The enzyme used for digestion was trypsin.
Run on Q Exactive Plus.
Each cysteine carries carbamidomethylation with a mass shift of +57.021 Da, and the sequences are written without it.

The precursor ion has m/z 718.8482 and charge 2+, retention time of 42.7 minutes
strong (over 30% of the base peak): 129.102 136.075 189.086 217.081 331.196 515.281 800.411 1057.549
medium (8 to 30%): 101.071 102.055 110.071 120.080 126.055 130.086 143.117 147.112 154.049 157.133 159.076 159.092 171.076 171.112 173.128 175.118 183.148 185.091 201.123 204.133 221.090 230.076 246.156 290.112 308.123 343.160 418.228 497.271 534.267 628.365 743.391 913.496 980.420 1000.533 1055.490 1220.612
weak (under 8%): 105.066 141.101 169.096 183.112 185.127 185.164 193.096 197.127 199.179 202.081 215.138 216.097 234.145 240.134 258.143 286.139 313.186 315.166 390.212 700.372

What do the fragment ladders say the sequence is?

Taking the precursor at m/z 718.8482 with its charge of 2+, we get a neutral mass of 1435.682 Da.

y series (read from the C-terminus; start 19.018, water plus a proton):
y1 147.112: +128.094 = K
y2 234.145: +87.033 = S
y3 331.196: +97.051 = P
y4 418.228: +87.032 = S
y5 515.281: +97.053 = P
y6 628.365: +113.084 = L/I
y7 743.391: +115.026 = D
y8 800.411: +57.020 = G
y9 913.496: +113.085 = L/I
y10 1000.533: +87.037 = S
y11 1057.549: +57.016 = G
y12 1220.612: +163.063 = Y
MH+ exceeds the last y ion by 216.08, corresponding to possibly D + T, or E + S

Combined: {216.08}YGSLGDLPSPSK. These steps give only the mass of each gap. Read L as L or I.

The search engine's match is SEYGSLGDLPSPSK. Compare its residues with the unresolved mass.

The gap of 216.08 is SE, calculated 216.075.
Its calculated mass is 1435.683 Da, and the precursor gives 1435.682.

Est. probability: 99%
Explained peaks: 102.055: immonium E | 129.102: y1-18 | 130.086: y1-17 | 136.075: immonium Y | 143.117: internal LG-28 | 147.112: y1 | 171.112: internal LG | 173.128: internal SL-28 | 183.112: internal SL-18 | 185.091: internal PS | 189.086: a2 | 193.096: internal YG-28 | 201.123: internal SL | 217.081: b2 | 221.090: internal YG | 234.145: y2 | 240.134: internal GSL-18 | 258.143: internal GSL | 286.139: internal LGD | 290.112: internal YGS-18 | 308.123: internal YGS | 313.186: y3-18 | 315.166: internal GSLG | 331.196: y3 | 418.228: y4 | 497.271: y5-18 | 515.281: y5 | 628.365: y6 | 743.391: y7 | 800.411: y8 | 913.496: y9 | 1000.533: y10 | 1057.549: y11 | 1220.612: y12